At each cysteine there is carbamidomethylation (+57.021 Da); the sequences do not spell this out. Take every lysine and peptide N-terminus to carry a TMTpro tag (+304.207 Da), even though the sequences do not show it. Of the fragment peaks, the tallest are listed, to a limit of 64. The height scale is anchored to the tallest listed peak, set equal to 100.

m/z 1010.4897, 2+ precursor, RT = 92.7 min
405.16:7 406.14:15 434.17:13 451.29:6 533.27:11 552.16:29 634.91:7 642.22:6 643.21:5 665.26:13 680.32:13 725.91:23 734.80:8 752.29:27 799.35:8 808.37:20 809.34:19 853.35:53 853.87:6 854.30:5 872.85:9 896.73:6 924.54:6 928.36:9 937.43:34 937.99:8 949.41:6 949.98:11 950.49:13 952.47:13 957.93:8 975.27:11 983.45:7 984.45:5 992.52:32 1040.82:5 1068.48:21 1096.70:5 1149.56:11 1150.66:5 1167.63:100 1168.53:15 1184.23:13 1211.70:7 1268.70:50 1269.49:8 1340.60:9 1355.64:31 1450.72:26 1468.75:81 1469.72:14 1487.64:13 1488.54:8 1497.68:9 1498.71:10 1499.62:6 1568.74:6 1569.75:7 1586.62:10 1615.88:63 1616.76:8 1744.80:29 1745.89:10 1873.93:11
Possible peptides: {"EVFEDGSVTSLFEEQ": 0.99}
Modifications: only the fixed ones | Molecular formula: C83[13C]7H135N17[15N]2O33 | Precursor error: +0.2 ppm | Backbone bonds with an ion: 13 of 14 | Protein's organism: Streptomyces formicae | Measured neutral mass: 2018.965 Da | Order not shown by the fragments: G6-S7
Explained peaks: y3 at 405.16 | a1 at 406.14 | b1 at 434.17 | b2 at 533.27 | y4 at 552.16 | y5 at 665.26 | b3 at 680.32 | y6 at 752.29 | y7 at 853.35 | b5 at 924.54 | y8 at 952.47 | b7 at 1068.48 | b8-H2O at 1149.56 | b8-H2O iso1 at 1150.66 | b8 at 1167.63 | b8 iso1 at 1168.53 | y11 at 1211.70 | b9 at 1268.70 | y12 at 1340.60 | b10 at 1355.64 | b11-H2O at 1450.72 | b11 at 1468.75 | b11 iso1 at 1469.72 | y13 at 1487.64 | y13 iso1 at 1488.54 | y14-H2O at 1568.74 | y14-NH3 at 1569.75 | y14 at 1586.62 | b12 at 1615.88 | b12 iso1 at 1616.76 | b13 at 1744.80 | b13 iso1 at 1745.89 | b14 at 1873.93

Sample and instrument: The sample analysed here came from Streptomyces formicae. Sample conditions: material: whole-cell biomass; medium: SFM agar; time: 5 days growth. Enzyme: trypsin. Peptides were fragmented with CID and the spectra were recorded on Orbitrap Eclipse. Fragment m/z values are accurate only to about 0.5.